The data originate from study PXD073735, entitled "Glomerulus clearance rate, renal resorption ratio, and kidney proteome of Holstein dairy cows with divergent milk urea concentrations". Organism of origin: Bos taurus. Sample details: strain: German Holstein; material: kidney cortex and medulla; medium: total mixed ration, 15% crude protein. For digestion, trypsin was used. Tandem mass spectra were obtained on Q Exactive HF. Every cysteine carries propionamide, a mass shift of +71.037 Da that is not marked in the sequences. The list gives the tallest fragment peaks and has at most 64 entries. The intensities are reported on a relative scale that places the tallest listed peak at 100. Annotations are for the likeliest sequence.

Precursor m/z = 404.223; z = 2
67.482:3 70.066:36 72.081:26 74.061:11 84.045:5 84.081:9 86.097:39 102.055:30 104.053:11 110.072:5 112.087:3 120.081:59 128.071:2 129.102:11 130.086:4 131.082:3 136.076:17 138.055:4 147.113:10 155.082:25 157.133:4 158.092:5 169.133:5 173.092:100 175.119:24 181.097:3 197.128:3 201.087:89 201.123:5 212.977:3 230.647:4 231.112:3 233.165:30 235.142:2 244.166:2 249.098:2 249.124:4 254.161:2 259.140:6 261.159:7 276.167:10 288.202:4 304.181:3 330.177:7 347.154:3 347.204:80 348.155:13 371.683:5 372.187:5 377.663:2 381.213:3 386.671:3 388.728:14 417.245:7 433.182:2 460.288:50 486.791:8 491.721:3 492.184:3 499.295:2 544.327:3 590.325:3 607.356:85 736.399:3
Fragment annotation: 175.119 y1+ +R, 276.167 y2+ +T, 347.204 y3+ +A, 460.288 y4+ +I, 230.647 y4++, 607.356 y5+ +F, 304.181 y5++, 736.399 y6+ +E, 201.087 b2+ +AE, 348.155 b3+ +F, 158.092 y1-NH3+, 259.140 y2-NH3+, 330.177 y3-NH3+, 590.325 y5-NH3+, 173.092 a2+, 233.165 FI-CO internal, 261.159 FI internal, 74.061 immonium T, 84.045 immonium E-H2O, 86.097 immonium L/I, 102.055 immonium E, 112.087 immonium R-NH3, 120.081 immonium F
Candidate: AEFIATR
Assignment confidence: confident, 99%
PTMs: none | Calculated mass: 806.4287 Da | Source protein: VPS35 endosomal protein-sorting factor-like (VPS35L, A0ABI0NJF3) | Neutral mass: 806.431 Da | Residues whose order the peaks leave open: none